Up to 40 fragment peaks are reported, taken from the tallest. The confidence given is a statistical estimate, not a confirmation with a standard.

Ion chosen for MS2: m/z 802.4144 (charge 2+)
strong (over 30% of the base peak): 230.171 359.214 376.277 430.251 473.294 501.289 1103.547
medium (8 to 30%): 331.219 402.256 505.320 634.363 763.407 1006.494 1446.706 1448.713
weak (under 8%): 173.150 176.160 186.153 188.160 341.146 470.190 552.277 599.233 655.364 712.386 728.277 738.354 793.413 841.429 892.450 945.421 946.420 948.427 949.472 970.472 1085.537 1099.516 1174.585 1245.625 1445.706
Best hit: (+229.16)-EAAPGGEEEEK(+229.16) [very strong]
Modifications: a TMT 6/10/11-plex tag on the N-terminus and a TMT 6/10/11-plex tag on K11; Elemental formula: C62[13C]8H112N14[15N]2O26; Theoretical neutral mass: 1602.8143 Da; Precursor mass error: -0.0 ppm; Intensity explained: 91%; Backbone bonds with an ion: 10 of 10; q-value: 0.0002; Order not fixed by the main ion series: none
Assigned peaks:
376.277 → y1 +K(+229.16)
505.320 → y2 +E
634.363 → y3 +E
763.407 → y4 +E
892.450 → y5 +E
949.472 → y6 +G
1006.494 → y7 +G
1103.547 → y8 +P
552.277 → y8²⁺
1174.585 → y9 +A
1245.625 → y10 +A
359.214 → b1 +(+229.16)-E
430.251 → b2 +A
501.289 → b3 +A
655.364 → b5 +PG
712.386 → b6 +G
841.429 → b7 +E
970.472 → b8 +E
1099.516 → b9 +E
1085.537 → y8-H2O
331.219 → a1
402.256 → a2
473.294 → a3
793.413 → prec-H2O²⁺
341.146 → internal PGGE
470.190 → internal PGGEE
599.233 → internal PGGEEE
230.171 → cleaved tag

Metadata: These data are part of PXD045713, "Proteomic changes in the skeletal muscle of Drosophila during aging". The sample was sourced from Drosophila melanogaster. Sample conditions: run type: fraction series; strain: w1118; material: thorax (skeletal muscle), male; mixed conditions: age 1 week and 8 weeks; fraction: 12. Peptides were generated by digestion with trypsin. Fragmentation: HCD; instrument: Orbitrap Fusion.